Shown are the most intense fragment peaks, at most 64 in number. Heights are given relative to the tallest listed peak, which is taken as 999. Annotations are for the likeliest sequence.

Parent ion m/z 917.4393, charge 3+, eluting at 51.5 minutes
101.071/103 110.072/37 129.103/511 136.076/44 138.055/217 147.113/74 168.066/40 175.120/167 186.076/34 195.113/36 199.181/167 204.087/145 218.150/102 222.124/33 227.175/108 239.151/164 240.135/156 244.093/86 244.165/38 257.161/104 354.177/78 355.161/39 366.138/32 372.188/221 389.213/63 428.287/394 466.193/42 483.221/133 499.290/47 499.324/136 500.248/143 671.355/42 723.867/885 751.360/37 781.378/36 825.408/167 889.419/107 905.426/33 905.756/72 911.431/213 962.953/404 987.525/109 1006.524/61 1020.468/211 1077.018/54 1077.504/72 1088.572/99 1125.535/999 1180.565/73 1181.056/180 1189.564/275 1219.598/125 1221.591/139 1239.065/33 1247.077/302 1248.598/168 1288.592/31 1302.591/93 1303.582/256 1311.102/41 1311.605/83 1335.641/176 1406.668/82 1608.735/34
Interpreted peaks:
175.120 y1
1219.598 y10
723.867 y12 2+
781.378 y13 2+
889.419 y15 2+
962.953 y16 2+
1020.468 y17 2+
1077.018 y18 2+
1125.535 y19 2+
1189.564 y20 2+
1247.077 y21 2+
1311.102 y22 2+
257.161 b2
372.188 b3
500.248 b4
825.408 b7
1303.582 b11
1180.565 y20-H2O 2+
1181.056 y20-NH3 2+
1302.591 y22-NH3 2+
239.151 b2-H2O
240.135 b2-NH3
354.177 b3-H2O
355.161 b3-NH3
483.221 b4-NH3
911.431 precursor-NH3 3+
244.093 int(QD)
101.071 imm Q
136.076 imm Y
1311.605 y22 2+ isotope
Hits:
1. KQDQPIDFSEDARPSPC(cam)YQLAQR isolated at M+1 (90%)
Modifications: carbamidomethylation on C17 | Formula: C117H181N35O40S | Monoisotopic mass: 2748.2926 Da | Matched intensity: 63% | Bonds covered: 12 of 22 | Source protein: Large ribosomal subunit protein mL38 (MRPL38, Q96DV4) | Measured neutral mass: 2749.296 Da (M+1 peak)

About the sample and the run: The material is from Homo sapiens. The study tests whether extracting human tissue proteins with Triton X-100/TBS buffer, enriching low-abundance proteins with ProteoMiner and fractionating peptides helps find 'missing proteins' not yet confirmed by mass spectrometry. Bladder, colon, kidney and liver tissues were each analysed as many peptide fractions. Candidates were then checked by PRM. Recorded for this sample: material: kidney tissue; method: LC-MS/MS, Q Exactive HF. Spectra were acquired by HCD fragmentation.